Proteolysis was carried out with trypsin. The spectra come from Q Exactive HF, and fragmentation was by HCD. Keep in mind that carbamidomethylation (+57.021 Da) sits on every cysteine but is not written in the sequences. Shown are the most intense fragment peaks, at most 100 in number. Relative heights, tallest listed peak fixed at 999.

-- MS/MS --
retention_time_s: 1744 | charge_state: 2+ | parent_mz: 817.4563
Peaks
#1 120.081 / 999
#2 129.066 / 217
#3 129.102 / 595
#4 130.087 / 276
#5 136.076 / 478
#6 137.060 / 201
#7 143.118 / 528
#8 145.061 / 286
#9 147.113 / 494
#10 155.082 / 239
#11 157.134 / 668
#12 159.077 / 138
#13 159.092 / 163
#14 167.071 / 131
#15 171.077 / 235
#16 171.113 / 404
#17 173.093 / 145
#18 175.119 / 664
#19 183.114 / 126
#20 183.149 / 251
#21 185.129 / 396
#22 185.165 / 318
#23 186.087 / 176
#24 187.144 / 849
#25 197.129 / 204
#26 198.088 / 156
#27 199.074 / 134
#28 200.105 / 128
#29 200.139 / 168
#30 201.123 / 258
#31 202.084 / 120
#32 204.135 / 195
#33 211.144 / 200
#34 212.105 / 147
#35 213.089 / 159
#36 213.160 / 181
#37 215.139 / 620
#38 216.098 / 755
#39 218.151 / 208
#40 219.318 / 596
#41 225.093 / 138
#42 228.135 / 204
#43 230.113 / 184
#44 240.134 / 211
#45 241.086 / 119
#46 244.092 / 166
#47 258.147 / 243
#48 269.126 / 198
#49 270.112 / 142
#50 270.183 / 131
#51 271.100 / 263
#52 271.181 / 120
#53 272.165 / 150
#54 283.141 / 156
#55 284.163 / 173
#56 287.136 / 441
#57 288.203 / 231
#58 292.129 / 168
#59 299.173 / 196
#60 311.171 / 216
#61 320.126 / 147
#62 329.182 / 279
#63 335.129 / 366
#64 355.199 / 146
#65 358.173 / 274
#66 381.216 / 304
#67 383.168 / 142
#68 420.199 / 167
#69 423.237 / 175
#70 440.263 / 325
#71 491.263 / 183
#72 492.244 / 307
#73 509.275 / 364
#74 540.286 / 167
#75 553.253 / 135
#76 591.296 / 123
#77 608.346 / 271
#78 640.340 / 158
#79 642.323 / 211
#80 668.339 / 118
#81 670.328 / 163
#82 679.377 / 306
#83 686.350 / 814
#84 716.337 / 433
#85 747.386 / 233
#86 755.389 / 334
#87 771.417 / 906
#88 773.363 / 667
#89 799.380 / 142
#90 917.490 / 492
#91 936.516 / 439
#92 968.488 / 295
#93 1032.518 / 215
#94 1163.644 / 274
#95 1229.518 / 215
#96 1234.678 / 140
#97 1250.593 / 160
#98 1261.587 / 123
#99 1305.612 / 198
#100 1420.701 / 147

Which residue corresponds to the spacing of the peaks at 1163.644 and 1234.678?
The observed gap, 71.034, agrees with the residue mass of alanine (A), 71.037.

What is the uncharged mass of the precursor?
1632.898 Da, found by subtracting 1.00728 from the m/z and multiplying the difference by 2.

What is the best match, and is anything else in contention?
AISGAAGGLGSLAVQYAK
Confidence: almost certain

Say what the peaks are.
147.113 y1, 218.151 y2, 381.216 y3, 509.275 y4, 608.346 y5, 679.377 y6, 936.516 y9, 1163.644 y12, 1234.678 y13, 185.129 b2, 272.165 b3, 329.182 b4, 129.102 y1-H2O, 130.087 y1-NH3, 200.139 y2-H2O, 201.123 y2-NH3, 491.263 y4-H2O, 492.244 y4-NH3, 311.171 b4-H2O, 157.134 a2, 186.087 internal AGG, 198.088 internal SGA-H2O, 200.105 internal GAA, 216.098 internal SGA, 228.135 internal GGL, 240.134 internal ISG-H2O, 258.147 internal ISG, 287.136 internal SGAA, 299.173 internal AVQ, 136.076 imm. Y

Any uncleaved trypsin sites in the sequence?
None.

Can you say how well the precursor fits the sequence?
Calculation gives m/z 817.4490, hence an error of +8.9 ppm.